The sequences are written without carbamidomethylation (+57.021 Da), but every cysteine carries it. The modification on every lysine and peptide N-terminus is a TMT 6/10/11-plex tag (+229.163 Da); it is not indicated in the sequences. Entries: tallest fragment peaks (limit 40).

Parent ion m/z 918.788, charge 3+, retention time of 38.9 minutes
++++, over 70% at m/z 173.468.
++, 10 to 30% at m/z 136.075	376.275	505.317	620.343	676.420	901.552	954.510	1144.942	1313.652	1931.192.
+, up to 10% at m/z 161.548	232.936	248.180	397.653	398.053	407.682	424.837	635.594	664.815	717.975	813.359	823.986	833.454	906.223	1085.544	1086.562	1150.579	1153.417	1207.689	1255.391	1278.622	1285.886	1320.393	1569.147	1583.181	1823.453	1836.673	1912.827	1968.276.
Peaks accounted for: y1+ +K (376.275), y2+ +E (505.317), y3+ +D (620.343), y5+ +NV (833.454), y8+ +DTT (1150.579), y9+ +Q (1278.622), b4+ (676.420), b6+ +YD (954.510), b7+ +M (1085.544), b9+ +ID (1313.652), Y immonium (136.075)
Peptide: VAYLYDMIDYQDTTNVDEK - secure
Modifications: only the fixed ones
Elemental formula: C117[13C]8H190N24[15N]2O41S
Matched intensity: 30%
Backbone bonds with an ion: 10 of 18
Source protein: Putative mitochondrial peroxiredoxin prx1 protein (CTHT_0047710, G0SAT5)
Protein positions: 111-129
Neutral mass: 2753.342 Da

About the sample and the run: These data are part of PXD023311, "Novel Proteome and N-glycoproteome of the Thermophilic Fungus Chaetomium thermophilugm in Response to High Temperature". This sample is of Thermochaetoides thermophila origin. Sample details: strain: CGMCC 3.17990; material: mycelium; medium: CCM medium; time: 3 days growth; temperature: 30, 50 and 55 °C mixed in one TMT set; fraction: 11. Digestion protease: trypsin. Spectra were acquired by HCD fragmentation; the instrument was Q Exactive Plus.